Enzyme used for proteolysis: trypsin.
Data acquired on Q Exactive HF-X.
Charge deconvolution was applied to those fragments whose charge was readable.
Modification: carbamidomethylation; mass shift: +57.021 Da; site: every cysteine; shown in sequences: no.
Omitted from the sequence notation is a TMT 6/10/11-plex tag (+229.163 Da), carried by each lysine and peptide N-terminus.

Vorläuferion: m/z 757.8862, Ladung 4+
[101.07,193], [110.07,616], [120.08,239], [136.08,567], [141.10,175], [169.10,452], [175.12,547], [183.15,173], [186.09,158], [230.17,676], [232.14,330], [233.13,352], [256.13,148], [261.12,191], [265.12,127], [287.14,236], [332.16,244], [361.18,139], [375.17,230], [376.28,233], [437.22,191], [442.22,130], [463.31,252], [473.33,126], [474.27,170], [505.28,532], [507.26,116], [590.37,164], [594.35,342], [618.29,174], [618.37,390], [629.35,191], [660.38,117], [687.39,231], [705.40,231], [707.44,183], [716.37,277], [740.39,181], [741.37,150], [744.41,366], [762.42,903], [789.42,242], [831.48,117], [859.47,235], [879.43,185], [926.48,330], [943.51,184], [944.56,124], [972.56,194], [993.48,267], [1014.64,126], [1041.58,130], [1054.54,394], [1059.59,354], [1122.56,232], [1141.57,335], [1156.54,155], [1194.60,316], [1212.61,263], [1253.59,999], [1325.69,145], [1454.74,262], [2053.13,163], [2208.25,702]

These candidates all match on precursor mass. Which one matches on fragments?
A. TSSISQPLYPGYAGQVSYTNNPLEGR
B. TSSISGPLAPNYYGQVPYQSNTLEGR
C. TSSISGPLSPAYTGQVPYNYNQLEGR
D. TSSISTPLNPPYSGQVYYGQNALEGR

C = TSSISGPLSPAYTGQVPYNYNQLEGR.

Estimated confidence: 0.99
Fragment matches: 175.12 y1, 232.14 y2, 361.18 y3, 474.27 y4, 716.37 y6, 879.43 y7, 993.48 y8, 1156.54 y9, 1253.59 y10, 505.28 b3, 618.37 b4, 705.40 b5, 762.42 b6, 859.47 b7, 972.56 b8, 1059.59 b9, 618.29 y10-H2O++, 687.39 b5-H2O, 744.41 b6-H2O, 1041.58 b9-H2O, 590.37 a4, 831.48 a7, 944.56 a8, 141.10 int(PA-CO), 169.10 int(PA), 186.09 int(GQ), 233.13 int(PY-CO), 256.13 int(SPA), 261.12 int(PY), 265.12 int(YT), 287.14 int(TGQ), 332.16 int(PAY), 375.17 int(PYN), 101.07 immonium Q, 136.08 immonium Y, 230.17 tag ion